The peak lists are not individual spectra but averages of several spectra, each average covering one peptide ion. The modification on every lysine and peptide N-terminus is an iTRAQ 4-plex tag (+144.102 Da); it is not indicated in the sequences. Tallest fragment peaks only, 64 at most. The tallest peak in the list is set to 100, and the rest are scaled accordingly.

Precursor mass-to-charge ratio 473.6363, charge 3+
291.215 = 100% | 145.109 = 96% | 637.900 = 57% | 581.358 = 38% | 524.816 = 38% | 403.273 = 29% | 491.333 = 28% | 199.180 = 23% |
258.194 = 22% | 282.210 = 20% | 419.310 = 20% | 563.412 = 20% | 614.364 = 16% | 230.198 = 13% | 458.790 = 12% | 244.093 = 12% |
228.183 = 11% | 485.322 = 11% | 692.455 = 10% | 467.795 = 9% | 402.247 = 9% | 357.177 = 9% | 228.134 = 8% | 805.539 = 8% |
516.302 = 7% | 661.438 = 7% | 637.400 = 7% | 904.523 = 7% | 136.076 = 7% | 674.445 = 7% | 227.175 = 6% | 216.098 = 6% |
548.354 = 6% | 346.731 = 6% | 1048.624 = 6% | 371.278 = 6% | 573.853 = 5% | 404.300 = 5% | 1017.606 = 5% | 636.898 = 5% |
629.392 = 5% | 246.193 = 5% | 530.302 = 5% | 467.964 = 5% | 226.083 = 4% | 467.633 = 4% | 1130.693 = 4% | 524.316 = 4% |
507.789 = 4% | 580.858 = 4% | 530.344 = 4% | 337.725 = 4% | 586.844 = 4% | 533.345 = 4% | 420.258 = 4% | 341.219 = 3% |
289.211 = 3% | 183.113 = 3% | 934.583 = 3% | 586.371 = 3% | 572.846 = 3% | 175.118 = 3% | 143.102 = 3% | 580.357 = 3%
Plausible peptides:
1. IINEIEKK [leaning, 75%]
2. LINELEKK [doubtful, 25%]
Fragment ions (top candidate): 145.109 tag ion, 216.098 int. NE-CO, 226.083 int. NE-H2O, 228.134 int. IN, 230.198 a1+, 244.093 int. NE, 258.194 b1+, 282.210 y2++, 291.215 y1+, 337.725 y3-H2O++, 346.731 y3++, 357.177 int. INE, 371.278 b2+, 402.247 int. EK, 403.273 y4++, 458.790 y5-H2O++, 467.633 precursor-H2O+++, 467.795 y5++, 467.964 precursor-NH3+++, 485.322 b3+, 516.302 y6-NH3++, 524.816 y6++, 563.412 y2+, 572.846 y7-NH3++, 581.358 y7++, 586.371 a4+, 614.364 b4+, 674.445 y3-H2O+, 692.455 y3+, 805.539 y4+, 934.583 y5+, 1048.624 y6+

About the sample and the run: Sample organism: Plasmodium falciparum. Frag. method: HCD.